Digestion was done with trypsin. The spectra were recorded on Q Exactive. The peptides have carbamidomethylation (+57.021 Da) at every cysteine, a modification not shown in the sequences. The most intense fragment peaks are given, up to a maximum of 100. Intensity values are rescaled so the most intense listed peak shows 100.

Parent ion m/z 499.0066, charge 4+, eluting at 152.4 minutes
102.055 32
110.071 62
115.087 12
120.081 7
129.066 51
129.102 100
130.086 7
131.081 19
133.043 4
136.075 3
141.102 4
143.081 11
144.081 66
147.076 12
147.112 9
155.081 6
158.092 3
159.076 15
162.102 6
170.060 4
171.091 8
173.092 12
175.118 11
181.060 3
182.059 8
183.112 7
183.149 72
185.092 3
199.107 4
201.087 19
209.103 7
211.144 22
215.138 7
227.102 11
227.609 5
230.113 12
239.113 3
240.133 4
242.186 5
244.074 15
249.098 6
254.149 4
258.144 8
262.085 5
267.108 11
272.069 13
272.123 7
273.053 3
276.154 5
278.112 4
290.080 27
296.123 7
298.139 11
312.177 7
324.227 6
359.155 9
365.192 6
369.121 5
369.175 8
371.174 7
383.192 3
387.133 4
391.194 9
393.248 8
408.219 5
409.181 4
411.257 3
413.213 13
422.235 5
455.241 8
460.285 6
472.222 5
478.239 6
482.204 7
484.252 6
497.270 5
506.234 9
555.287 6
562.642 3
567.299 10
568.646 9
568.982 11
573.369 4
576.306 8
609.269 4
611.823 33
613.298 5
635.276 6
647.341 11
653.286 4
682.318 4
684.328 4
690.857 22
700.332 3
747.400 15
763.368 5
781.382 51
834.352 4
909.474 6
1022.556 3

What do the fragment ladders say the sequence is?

A neutral mass of 1991.997 Da follows from the precursor at m/z 499.0066 with charge 4+.

y series, C-terminal residue first, counted from water plus a proton (19.018):
y1 147.112: +128.094 = K
y2 276.154: +129.042 = E
y3 413.213: +137.059 = H
y4 484.252: +71.039 = A
y5 555.287: +71.035 = A
y6 684.328: +129.041 = E
y7 781.382: +97.054 = P
y8 909.474: +128.092 = K
y9 1022.556: +113.082 = L/I
Remaining mass between the last y ion and MH+: 970.45 = a gap that this step does not resolve

Stepping through the b ions from the N-terminus, beginning from a proton (1.007):
b2 290.080: +289.073 = possibly C(+57.02) + E (order not shown)
b3 387.133: +97.053 = P
b5 613.298: +226.165 = a mass that would fit L/I + L/I
b6 700.332: +87.034 = S

Joining the ladders at b 700.332 and y 1022.556: 271.12 = possibly D + R (order not shown)

Together the steps give [gap 289.073]P[gap 226.165]S[gap 271.12]LKPEAAHEK, with each open stretch written as its mass. Mass does not tell L from I, so L stands for either.

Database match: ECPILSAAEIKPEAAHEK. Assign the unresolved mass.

289.073: EC(cam), 289.073 by calculation
226.165: IL, 226.168 by calculation
271.12: AAE, 271.117 by calculation
Total: 1991.999 Da calculated, 1991.997 Da from the precursor.

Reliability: 99%
Fragment annotation:
m/z 102.055: a1
m/z 110.071: H immonium
m/z 129.102: y1-18
m/z 130.086: y1-17
m/z 133.043: C(cam) immonium
m/z 147.112: y1
m/z 230.113: internal SAA
m/z 258.144: y2-18
m/z 262.085: a2
m/z 272.069: b2-18
m/z 272.123: internal AAE
m/z 276.154: y2
m/z 290.080: b2
m/z 298.139: internal PEA
m/z 324.227: internal PIL
m/z 359.155: internal SAAE
m/z 369.121: b3-18
m/z 369.175: internal PEAA
m/z 371.174: internal CPI
m/z 387.133: b3
m/z 391.194: y7^2+
m/z 408.219: y11^3+
m/z 409.181: internal EAAH
m/z 411.257: internal PILS
m/z 413.213: y3
m/z 455.241: y8^2+
m/z 482.204: b4-18
m/z 484.252: y4
m/z 506.234: internal PEAAH
m/z 555.287: y5
m/z 567.299: y10-18^2+
m/z 568.646: y16^3+
m/z 568.982: y16^3+ 13C
m/z 576.306: y10^2+
m/z 611.823: y11^2+
m/z 613.298: b5
m/z 635.276: internal PEAAHE
m/z 647.341: y12^2+
m/z 682.318: b6-18
m/z 684.328: y6
m/z 690.857: y13^2+
m/z 700.332: b6
m/z 747.400: y14^2+
m/z 763.368: y7-18
m/z 781.382: y7
m/z 909.474: y8
m/z 1022.556: y9